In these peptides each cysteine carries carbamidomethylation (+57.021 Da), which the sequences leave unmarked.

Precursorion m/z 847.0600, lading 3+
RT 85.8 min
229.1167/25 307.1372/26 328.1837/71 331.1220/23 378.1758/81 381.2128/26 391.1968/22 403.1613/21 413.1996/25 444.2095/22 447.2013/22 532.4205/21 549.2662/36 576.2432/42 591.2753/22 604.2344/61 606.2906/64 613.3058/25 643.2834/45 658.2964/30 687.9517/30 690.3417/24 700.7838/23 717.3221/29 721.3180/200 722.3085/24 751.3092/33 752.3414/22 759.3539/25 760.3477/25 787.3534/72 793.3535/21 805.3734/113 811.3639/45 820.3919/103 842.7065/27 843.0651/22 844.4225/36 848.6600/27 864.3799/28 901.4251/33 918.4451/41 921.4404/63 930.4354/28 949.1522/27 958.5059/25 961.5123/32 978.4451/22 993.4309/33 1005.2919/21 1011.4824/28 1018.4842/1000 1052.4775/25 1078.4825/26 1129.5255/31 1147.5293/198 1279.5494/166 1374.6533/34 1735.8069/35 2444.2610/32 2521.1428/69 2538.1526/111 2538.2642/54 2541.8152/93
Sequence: DIVTDNFLCSGGIEPTVDDIACK
How sure: high, 99%
Bonds covered: 15 of 22
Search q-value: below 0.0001
Observed mass: 2538.158 Da
Matched peaks: b2 229.1167 | b3 328.1837 | int. TDN 331.1220 | y3 378.1758 | int. PTVD 413.1996 | y5 606.2906 | b6 658.2964 | y6 721.3180 | b7-H2O 787.3534 | b7 805.3734 | y15^2 811.3639 | y7 820.3919 | b8-NH3 901.4251 | b8 918.4451 | y8 921.4404 | y9 1018.4842 | b9 1078.4825 | y10-H2O 1129.5255 | y10 1147.5293 | b12 1279.5494 | y13 1374.6533

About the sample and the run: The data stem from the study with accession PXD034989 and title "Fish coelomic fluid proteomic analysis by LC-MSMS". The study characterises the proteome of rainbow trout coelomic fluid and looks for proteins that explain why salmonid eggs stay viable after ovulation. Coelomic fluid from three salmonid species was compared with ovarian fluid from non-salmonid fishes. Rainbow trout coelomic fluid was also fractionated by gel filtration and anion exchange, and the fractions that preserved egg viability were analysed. Proteins were cut into peptides with trypsin. Instrument | timsTOF Pro.